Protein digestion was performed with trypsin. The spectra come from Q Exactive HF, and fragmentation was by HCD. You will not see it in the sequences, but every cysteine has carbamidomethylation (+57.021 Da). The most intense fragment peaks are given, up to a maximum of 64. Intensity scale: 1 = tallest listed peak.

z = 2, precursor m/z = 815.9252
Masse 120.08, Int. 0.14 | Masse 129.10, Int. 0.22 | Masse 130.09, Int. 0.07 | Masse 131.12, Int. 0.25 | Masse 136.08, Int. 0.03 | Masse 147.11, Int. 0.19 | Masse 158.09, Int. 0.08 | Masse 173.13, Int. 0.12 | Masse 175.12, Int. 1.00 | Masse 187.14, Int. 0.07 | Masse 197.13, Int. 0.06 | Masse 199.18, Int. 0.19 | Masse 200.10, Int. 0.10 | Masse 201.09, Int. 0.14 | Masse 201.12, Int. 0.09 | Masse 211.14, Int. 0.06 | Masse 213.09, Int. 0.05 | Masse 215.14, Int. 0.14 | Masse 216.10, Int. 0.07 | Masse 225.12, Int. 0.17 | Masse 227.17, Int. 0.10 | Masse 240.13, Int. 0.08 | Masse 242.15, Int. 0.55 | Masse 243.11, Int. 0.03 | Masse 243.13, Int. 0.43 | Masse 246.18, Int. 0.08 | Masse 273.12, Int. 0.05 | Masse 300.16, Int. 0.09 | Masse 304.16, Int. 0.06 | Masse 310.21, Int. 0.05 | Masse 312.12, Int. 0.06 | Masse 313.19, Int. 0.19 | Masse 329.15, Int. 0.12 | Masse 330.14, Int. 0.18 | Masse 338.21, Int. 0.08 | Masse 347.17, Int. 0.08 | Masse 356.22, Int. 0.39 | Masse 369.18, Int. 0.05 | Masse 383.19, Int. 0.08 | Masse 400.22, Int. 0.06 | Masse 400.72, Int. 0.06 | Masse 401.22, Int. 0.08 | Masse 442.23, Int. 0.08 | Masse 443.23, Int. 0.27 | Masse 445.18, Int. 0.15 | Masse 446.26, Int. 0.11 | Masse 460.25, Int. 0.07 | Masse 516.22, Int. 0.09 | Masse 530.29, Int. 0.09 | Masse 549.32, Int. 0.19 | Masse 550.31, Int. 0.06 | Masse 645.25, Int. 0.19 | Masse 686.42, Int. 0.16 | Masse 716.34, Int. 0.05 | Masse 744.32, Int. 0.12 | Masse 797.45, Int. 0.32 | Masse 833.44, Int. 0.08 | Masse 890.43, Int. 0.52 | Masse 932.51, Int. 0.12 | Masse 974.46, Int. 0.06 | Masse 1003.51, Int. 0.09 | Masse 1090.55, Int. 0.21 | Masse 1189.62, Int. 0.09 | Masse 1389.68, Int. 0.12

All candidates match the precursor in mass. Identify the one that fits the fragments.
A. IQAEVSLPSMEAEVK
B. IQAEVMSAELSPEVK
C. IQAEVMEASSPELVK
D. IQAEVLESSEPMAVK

Result: A, IQAEVSLPSMEAEVK. The b and y ion matches total 11 for A, 9 for B, 8 for C and 8 for D.

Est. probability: 0.99
Peak labels: b2+ at 242.15, y8+ at 890.43, y1-H2O+ at 129.10, y10+ at 1090.55, b3+ at 313.19, int PSMEAE at 645.25, y1+ at 147.11, b2-NH3+ at 225.12, int PSME at 445.18, y13+ at 1389.68, int QAE at 329.15, y4+ at 446.26, y11+ at 1189.62, y9+ at 1003.51, int AEV at 300.16, int PSMEA at 516.22, y2+ at 246.18, b4+ at 442.23, y1-NH3+ at 130.09